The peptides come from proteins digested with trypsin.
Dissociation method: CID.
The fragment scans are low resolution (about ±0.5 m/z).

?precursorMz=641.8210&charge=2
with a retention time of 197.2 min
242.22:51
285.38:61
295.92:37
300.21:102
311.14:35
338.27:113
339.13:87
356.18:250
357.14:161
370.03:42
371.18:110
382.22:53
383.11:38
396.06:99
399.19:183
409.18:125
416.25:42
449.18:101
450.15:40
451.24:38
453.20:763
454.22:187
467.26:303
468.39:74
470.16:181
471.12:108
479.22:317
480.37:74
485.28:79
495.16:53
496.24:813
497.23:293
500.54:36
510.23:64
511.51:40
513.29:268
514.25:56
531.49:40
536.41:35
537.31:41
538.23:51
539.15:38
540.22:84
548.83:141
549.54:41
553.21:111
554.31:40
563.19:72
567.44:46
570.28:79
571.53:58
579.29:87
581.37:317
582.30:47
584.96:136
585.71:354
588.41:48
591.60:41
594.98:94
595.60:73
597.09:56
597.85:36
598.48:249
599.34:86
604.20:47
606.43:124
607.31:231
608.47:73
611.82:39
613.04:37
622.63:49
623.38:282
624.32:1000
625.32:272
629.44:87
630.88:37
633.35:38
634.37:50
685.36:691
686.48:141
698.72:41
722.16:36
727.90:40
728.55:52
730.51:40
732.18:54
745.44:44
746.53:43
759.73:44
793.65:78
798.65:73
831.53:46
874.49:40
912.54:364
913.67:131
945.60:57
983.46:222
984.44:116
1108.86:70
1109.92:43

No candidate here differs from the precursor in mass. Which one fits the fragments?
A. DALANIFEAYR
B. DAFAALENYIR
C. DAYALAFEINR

A fits best. Matched b and y ions per candidate: 16 for A, 3 for B and 4 for C.

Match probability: 99%
Assignments:
m/z 300.21: b3
m/z 338.27: y2
m/z 371.18: b4
m/z 409.18: y3
m/z 467.26: b5-H2O
m/z 485.28: b5
m/z 538.23: y4
m/z 548.83: y9++
m/z 581.37: b6-NH3
m/z 582.30: b6-NH3 isotope
m/z 598.48: b6
m/z 599.34: b6 isotope
m/z 685.36: y5
m/z 686.48: y5 isotope
m/z 745.44: b7
m/z 874.49: b8
m/z 912.54: y7
m/z 913.67: y7 isotope
m/z 945.60: b9
m/z 983.46: y8
m/z 984.44: y8 isotope